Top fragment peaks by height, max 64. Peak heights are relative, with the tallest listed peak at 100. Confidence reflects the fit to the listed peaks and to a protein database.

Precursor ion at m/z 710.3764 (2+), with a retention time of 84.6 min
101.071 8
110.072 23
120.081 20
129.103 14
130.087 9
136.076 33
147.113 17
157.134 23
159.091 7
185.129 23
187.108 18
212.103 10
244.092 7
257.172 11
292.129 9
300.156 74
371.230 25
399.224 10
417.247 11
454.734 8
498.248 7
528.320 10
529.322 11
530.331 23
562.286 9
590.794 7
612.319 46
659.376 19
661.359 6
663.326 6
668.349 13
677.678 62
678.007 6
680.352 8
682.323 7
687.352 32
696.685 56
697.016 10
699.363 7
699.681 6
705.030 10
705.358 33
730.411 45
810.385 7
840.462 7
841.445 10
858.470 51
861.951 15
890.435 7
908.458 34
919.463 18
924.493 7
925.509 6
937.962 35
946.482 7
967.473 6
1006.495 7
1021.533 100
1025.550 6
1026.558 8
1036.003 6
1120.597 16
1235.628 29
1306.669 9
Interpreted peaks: y3 +REL 417.247; y4 +L 530.331; y5 +E 659.376; y6 +A 730.411; y7 +Q 858.470; y8 +Y 1021.533; y9 +V 1120.597; y10 +D 1235.628; y11 +A 1306.669; b2 +LA 185.129; b3 +D 300.156; b4 +V 399.224; b5 +Y 562.286; b8 +QAE 890.435; y7-H2O 840.462; y7-NH3 841.445; a2 157.134; a4 371.230; YQ internal 292.129; immonium Q 101.071; immonium Y 136.076
Sequences that fit: {"LADVYQAELREL": "99%"}
Matched intensity: 45% | Organism: Mus musculus | Precursor neutral mass: 1418.738 Da | Termini: one end was not made by the enzyme | Residues the ladder does not order: R10-L12

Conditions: The sample under study is from Mus musculus. The protease here was trypsin. The peptide ions were fragmented by HCD; the mass spectrometer was Q Exactive HF.